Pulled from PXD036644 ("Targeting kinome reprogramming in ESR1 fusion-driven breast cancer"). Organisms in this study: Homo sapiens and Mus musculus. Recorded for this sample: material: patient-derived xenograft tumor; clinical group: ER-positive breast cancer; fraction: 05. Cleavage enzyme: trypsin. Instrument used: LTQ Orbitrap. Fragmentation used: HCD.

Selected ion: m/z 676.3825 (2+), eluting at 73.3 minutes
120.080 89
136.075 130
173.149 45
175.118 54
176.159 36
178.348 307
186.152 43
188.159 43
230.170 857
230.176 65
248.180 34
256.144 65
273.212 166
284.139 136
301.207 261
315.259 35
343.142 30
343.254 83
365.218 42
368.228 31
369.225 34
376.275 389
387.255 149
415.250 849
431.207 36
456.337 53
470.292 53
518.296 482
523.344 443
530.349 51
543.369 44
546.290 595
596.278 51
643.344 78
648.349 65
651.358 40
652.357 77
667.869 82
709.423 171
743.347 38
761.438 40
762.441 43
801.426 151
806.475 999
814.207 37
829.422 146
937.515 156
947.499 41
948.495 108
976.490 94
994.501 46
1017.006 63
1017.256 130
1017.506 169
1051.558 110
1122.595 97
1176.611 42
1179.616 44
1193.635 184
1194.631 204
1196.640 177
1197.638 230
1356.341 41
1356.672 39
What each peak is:
- immonium F, 120.080
- whole tag, 230.170
- internal-PW-28, 256.144
- a(1), 273.212
- internal-PW, 284.139
- b(1), 301.207
- internal-NMP, 343.142
- y(1), 376.275
- a(2), 387.255
- b(2), 415.250
- internal-PWF, 431.207
- a(3), 518.296
- y(2), 523.344
- b(3), 546.290
- b(4), 643.344
- precursor-17^2+, 667.869
- y(3), 709.423
- a(5), 801.426
- y(4), 806.475
- b(5), 829.422
- y(5), 937.515
- a(6), 948.495
- b(6), 976.490
- y(6), 1051.558
Ranked matches:
  (+229.16)-ANMPWFK(+229.16) [99%]
Modified residues: a TMT 6/10/11-plex tag on the N-terminus and a TMT 6/10/11-plex tag on K7
Monoisotopic mass: 1350.7524 Da
Error: -1.4 ppm
Matched intensity: 68%
Bonds covered: 6 of 6
Precursor neutral mass: 1350.750 Da